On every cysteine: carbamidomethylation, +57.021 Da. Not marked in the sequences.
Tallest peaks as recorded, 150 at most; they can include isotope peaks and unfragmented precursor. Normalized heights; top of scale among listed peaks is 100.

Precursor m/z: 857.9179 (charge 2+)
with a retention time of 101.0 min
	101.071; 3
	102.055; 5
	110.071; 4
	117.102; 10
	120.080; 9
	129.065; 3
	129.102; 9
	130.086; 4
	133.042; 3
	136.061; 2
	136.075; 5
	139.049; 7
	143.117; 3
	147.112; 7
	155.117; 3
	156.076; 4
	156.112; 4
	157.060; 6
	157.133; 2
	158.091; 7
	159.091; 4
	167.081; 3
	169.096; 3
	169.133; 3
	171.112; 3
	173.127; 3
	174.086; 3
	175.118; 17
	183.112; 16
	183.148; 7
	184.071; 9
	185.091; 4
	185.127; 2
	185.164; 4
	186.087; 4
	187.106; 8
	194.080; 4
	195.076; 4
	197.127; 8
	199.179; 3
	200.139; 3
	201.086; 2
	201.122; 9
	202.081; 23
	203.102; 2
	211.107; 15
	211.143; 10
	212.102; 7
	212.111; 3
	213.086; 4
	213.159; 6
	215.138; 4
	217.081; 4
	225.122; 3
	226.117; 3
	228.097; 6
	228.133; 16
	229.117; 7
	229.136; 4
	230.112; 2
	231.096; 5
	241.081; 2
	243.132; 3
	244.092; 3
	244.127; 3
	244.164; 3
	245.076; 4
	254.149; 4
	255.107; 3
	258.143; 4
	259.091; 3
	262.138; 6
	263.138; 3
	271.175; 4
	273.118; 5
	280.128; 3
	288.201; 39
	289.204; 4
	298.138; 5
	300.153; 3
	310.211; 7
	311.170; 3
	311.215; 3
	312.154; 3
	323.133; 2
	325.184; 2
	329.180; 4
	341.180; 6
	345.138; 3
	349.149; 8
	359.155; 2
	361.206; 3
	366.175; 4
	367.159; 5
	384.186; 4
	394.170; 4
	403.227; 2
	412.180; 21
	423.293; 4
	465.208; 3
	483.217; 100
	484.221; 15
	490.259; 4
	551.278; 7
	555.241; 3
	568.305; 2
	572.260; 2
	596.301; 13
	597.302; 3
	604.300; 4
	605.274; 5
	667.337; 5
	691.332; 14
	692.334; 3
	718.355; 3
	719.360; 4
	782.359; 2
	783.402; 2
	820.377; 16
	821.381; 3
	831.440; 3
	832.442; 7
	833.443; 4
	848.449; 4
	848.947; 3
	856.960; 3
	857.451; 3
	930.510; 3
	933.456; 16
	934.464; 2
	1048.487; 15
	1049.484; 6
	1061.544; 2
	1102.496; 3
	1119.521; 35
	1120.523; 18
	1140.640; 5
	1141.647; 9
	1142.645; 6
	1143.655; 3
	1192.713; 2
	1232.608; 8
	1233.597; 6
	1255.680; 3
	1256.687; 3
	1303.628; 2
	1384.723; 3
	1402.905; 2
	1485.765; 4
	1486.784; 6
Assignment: [-17.0265]-QVSNAIADLESNSDIR
Match probability: 0.99
Modified residues: cyclisation to pyroglutamate on the N-terminus | Calculated monoisotopic mass: 1713.8170 Da | Precursor mass error: +2.5 ppm | Matched intensity: 57% | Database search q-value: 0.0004 | Protein match: 40S ribosomal protein S7 (bma-rps-7, A0A0J9Y8F8) | Position in protein: 22-37
Ion assignments:
101.071: immonium Q
102.055: immonium E
157.133: internal AI-CO
158.091: y1-NH3
169.096: internal VS-H2O
174.086: internal SN-CO
175.118: y1
183.112: a2
184.071: internal SN-H2O
185.127: internal AI
186.087: internal NA
187.106: internal VS
194.080: b2-NH3
201.122: internal DL-CO
202.081: internal SN
211.107: b2
212.111: b2 isotope
215.138: internal LE-CO
217.081: internal ES
225.122: internal LE-H2O
229.117: internal DL
243.132: internal LE
255.107: internal SNA-H2O
271.175: y2-NH3
273.118: internal SNA
280.128: b3-H2O
288.201: y2
289.204: y2 isotope
298.138: b3
300.153: internal IAD
384.186: a4
394.170: b4-H2O
403.227: y3
412.180: b4
465.208: b5-H2O
483.217: b5
484.221: b5 isotope
490.259: y4
568.305: a6
596.301: b6
597.302: b6 isotope
604.300: y5
667.337: b7
691.332: y6
692.334: y6 isotope
782.359: b8
820.377: y7
821.381: y7 isotope
933.456: y8
934.464: y8 isotope
1048.487: y9
1049.484: y9 isotope
1102.496: y10-NH3
1119.521: y10
1120.523: y10 isotope
1232.608: y11
Apparently also in the isolation window: VQTENPLVLIDEVDK, charge 2, m/z 856.46; its peaks: y1 147.112, b2 228.133, y2 262.138, b3 329.180, y3 361.206, b5 572.260, y5 605.274, y6 718.355, y7 831.440, y8 930.510, y10 1140.640

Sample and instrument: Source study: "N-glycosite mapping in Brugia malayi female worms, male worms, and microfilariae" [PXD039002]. Organism: Brugia malayi. Sample details: material: microfilariae; time: microfilariae; treatment: PNGase F deglycosylation in 18O water; extract: total tryptic peptides (no enrichment). Peptides were produced with trypsin as the protease. Spectra were recorded on Q Exactive using HCD fragmentation.